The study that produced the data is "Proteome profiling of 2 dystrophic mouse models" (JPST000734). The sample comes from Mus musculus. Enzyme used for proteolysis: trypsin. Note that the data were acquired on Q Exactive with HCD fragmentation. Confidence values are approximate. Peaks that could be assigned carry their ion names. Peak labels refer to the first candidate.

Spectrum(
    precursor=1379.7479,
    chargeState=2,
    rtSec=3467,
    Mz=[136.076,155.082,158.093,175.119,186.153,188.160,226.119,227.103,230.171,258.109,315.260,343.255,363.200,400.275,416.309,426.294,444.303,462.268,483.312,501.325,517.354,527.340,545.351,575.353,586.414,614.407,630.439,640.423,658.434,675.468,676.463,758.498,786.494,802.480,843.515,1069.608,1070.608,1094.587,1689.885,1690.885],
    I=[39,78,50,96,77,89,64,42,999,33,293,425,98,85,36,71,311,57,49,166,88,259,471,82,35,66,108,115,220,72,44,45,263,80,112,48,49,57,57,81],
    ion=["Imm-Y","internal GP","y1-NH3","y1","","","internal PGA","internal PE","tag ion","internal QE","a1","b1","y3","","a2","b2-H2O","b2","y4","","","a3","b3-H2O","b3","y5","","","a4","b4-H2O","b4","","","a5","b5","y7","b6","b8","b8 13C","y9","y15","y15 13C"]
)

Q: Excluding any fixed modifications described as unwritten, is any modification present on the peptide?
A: Yes, list a TMT 6/10/11-plex tag on the N-terminus.

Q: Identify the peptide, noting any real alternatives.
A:
1. [TMT6plex]-ITTIQGPEPGALQEYEQVLVSTR [very strong, 99%]

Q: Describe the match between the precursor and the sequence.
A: The m/z calculates to 1379.7449, so the error is +2.2 ppm.